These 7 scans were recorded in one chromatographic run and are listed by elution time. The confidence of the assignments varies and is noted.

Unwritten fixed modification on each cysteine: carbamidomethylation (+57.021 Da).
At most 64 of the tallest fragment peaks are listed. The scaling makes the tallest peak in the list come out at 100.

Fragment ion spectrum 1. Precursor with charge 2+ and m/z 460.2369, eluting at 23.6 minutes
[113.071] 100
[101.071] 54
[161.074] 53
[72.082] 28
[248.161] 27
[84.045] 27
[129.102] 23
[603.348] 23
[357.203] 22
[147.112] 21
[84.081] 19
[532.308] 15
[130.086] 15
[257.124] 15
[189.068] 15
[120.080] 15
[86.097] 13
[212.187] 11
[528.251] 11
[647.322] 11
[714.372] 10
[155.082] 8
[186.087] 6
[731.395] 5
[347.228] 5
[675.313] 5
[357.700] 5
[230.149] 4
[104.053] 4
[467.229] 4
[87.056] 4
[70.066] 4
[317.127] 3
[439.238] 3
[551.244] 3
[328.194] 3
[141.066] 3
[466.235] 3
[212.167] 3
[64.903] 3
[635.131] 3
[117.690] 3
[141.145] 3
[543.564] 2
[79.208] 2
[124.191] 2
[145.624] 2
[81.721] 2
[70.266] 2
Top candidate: GMQAANVTK
Assignment confidence: strong, 95%
Next best: none
Annotated peaks:
[113.071] 100 unassigned
[101.071] 54 immonium Q
[161.074] 53 a2
[72.082] 28 immonium V
[248.161] 27 y2
[84.045] 27 immonium Q-NH3
[129.102] 23 y1-H2O
[603.348] 23 y6
[357.203] 22 y7-H2O^2
[147.112] 21 y1
[84.081] 19 immonium K-NH3
[532.308] 15 y5
[130.086] 15 y1-NH3
[257.124] 15 internal AAN
[189.068] 15 b2
[120.080] 15 unassigned
[86.097] 13 unassigned
[212.187] 11 unassigned
[528.251] 11 unassigned
[647.322] 11 unassigned
[714.372] 10 y7-NH3
[155.082] 8 unassigned
[186.087] 6 internal AN
[731.395] 5 y7
[347.228] 5 y3
[675.313] 5 unassigned
[357.700] 5 y7-H2O^2 13C
[230.149] 4 y2-H2O
[104.053] 4 immonium M
[467.229] 4 unassigned
[87.056] 4 immonium N
[70.066] 4 unassigned
[317.127] 3 b3
[439.238] 3 unassigned
[551.244] 3 unassigned
[328.194] 3 unassigned
[141.066] 3 unassigned
[466.235] 3 unassigned
[212.167] 3 unassigned
[64.903] 3 unassigned
[635.131] 3 unassigned
[117.690] 3 unassigned
[141.145] 3 unassigned
[543.564] 2 unassigned
[79.208] 2 unassigned
[124.191] 2 unassigned
[145.624] 2 unassigned
[81.721] 2 unassigned
[70.266] 2 unassigned

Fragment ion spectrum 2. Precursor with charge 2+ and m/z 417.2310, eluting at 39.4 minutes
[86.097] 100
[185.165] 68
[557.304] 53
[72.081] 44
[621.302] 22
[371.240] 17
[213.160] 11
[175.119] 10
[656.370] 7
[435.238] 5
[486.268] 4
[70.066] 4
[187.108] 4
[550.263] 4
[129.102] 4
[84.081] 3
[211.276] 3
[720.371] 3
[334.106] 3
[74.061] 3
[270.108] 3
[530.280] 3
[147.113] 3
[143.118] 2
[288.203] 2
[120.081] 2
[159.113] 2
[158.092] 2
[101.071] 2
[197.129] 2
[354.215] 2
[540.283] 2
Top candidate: LVADM[+15.9949]IR
Assignment confidence: very strong, 98%
Next best: none
Annotated peaks:
[86.097] 100 immonium L/I
[185.165] 68 a2
[557.304] 53 y5-CH4SO
[72.081] 44 immonium V
[621.302] 22 y5
[371.240] 17 y3-CH4SO
[213.160] 11 b2
[175.119] 10 y1
[656.370] 7 y6-CH4SO
[435.238] 5 y3
[486.268] 4 y4-CH4SO
[70.066] 4 unassigned
[187.108] 4 unassigned
[550.263] 4 y4
[129.102] 4 unassigned
[84.081] 3 unassigned
[211.276] 3 unassigned
[720.371] 3 y6
[334.106] 3 internal ADM[+15.9949]
[74.061] 3 unassigned
[270.108] 3 unassigned
[530.280] 3 unassigned
[147.113] 3 unassigned
[143.118] 2 unassigned
[288.203] 2 y2
[120.081] 2 unassigned
[159.113] 2 unassigned
[158.092] 2 y1-NH3
[101.071] 2 unassigned
[197.129] 2 unassigned
[354.215] 2 unassigned
[540.283] 2 unassigned

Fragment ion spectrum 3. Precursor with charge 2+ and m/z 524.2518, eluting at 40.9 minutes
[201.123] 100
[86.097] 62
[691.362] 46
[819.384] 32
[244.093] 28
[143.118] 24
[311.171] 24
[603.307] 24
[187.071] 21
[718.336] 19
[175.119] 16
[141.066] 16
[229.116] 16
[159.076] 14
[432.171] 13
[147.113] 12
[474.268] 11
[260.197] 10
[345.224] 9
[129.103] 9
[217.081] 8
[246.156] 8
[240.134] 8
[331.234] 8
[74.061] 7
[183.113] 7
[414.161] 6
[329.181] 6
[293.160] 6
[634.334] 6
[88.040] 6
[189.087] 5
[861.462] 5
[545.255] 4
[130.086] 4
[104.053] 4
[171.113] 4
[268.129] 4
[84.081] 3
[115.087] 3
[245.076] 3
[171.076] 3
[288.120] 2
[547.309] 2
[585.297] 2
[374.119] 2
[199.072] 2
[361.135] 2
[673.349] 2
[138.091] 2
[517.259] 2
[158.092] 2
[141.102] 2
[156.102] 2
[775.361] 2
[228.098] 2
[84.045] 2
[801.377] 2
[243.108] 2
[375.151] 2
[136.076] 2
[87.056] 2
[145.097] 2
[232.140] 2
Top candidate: DLTDEEVAR
Assignment confidence: very strong, 98%
Next best: none
Annotated peaks:
[201.123] 100 a2
[86.097] 62 immonium L/I
[691.362] 46 unassigned
[819.384] 32 y7
[244.093] 28 unassigned
[143.118] 24 internal VA-CO
[311.171] 24 unassigned
[603.307] 24 y5
[187.071] 21 unassigned
[718.336] 19 y6
[175.119] 16 y1
[141.066] 16 unassigned
[229.116] 16 b2
[159.076] 14 unassigned
[432.171] 13 unassigned
[147.113] 12 unassigned
[474.268] 11 y4
[260.197] 10 unassigned
[345.224] 9 y3
[129.103] 9 unassigned
[217.081] 8 internal TD
[246.156] 8 y2
[240.134] 8 unassigned
[331.234] 8 unassigned
[74.061] 7 immonium T
[183.113] 7 unassigned
[414.161] 6 unassigned
[329.181] 6 unassigned
[293.160] 6 unassigned
[634.334] 6 unassigned
[88.040] 6 a1
[189.087] 5 internal TD-CO
[861.462] 5 unassigned
[545.255] 4 unassigned
[130.086] 4 unassigned
[104.053] 4 unassigned
[171.113] 4 internal VA
[268.129] 4 unassigned
[84.081] 3 unassigned
[115.087] 3 unassigned
[245.076] 3 internal DE
[171.076] 3 unassigned
[288.120] 2 unassigned
[547.309] 2 unassigned
[585.297] 2 y5-H2O
[374.119] 2 internal DEE
[199.072] 2 internal TD-H2O
[361.135] 2 unassigned
[673.349] 2 unassigned
[138.091] 2 unassigned
[517.259] 2 unassigned
[158.092] 2 y1-NH3
[141.102] 2 unassigned
[156.102] 2 unassigned
[775.361] 2 unassigned
[228.098] 2 unassigned
[84.045] 2 immonium E-H2O
[801.377] 2 y7-H2O
[243.108] 2 unassigned
[375.151] 2 unassigned
[136.076] 2 unassigned
[87.056] 2 unassigned
[145.097] 2 unassigned
[232.140] 2 unassigned

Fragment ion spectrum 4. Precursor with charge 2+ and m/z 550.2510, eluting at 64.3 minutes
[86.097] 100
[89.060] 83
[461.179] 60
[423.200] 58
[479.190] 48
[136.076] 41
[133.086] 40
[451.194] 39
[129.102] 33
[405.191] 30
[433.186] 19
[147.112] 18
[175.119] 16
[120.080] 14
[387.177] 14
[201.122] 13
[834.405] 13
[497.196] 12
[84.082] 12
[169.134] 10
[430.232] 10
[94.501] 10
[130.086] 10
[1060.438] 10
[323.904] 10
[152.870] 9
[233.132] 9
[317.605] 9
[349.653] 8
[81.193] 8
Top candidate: unassigned

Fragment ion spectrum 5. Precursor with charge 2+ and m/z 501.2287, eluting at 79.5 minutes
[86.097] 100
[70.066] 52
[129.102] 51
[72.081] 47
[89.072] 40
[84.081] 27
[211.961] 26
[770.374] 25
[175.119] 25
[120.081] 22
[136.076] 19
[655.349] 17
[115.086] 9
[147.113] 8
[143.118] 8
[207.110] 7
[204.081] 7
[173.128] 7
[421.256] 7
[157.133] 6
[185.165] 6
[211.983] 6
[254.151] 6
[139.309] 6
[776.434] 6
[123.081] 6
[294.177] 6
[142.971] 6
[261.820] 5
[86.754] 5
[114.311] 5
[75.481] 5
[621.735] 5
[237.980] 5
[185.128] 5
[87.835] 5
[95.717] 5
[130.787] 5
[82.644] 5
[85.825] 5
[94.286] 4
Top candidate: no peptide assigned

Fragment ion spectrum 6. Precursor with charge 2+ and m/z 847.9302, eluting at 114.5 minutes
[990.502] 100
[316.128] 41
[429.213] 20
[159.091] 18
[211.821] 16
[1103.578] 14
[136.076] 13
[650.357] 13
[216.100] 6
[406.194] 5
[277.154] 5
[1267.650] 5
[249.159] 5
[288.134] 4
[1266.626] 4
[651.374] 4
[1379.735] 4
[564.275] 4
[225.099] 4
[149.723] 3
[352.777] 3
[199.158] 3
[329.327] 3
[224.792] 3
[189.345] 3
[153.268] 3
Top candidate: WELYIPQDLAYGAR
Assignment confidence: strong, 90%
Next best: none
Annotated peaks:
[990.502] 100 y9
[316.128] 41 b2
[429.213] 20 b3
[159.091] 18 immonium W
[211.821] 16 unassigned
[1103.578] 14 y10
[136.076] 13 immonium Y
[650.357] 13 y6
[216.100] 6 unassigned
[406.194] 5 internal ELY
[277.154] 5 internal LY
[1267.650] 5 unassigned
[249.159] 5 internal LY-CO
[288.134] 4 a2
[1266.626] 4 y11
[651.374] 4 unassigned
[1379.735] 4 y12
[564.275] 4 unassigned
[225.099] 4 unassigned
[149.723] 3 unassigned
[352.777] 3 unassigned
[199.158] 3 unassigned
[329.327] 3 unassigned
[224.792] 3 unassigned
[189.345] 3 unassigned
[153.268] 3 unassigned

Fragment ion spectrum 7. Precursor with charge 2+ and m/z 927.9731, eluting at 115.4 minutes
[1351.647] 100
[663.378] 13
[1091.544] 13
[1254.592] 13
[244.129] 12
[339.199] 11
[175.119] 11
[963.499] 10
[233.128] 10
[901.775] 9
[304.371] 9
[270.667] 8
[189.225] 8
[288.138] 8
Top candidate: GVSLFPYGAGAGDLEFVR
Assignment confidence: strong, 90%
Next best: none
Annotated peaks:
[1351.647] 100 y13
[663.378] 13 y5
[1091.544] 13 y11
[1254.592] 13 y12
[244.129] 12 b3
[339.199] 11 b4-H2O
[175.119] 11 y1
[963.499] 10 y9
[233.128] 10 unassigned
[901.775] 9 unassigned
[304.371] 9 unassigned
[270.667] 8 unassigned
[189.225] 8 unassigned
[288.138] 8 unassigned

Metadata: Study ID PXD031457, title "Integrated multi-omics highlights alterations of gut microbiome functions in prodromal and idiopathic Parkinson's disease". Recorded for this sample: organism: human gut metagenome; material: feces. Digested with trypsin. Instrument of acquisition: Q Exactive HF.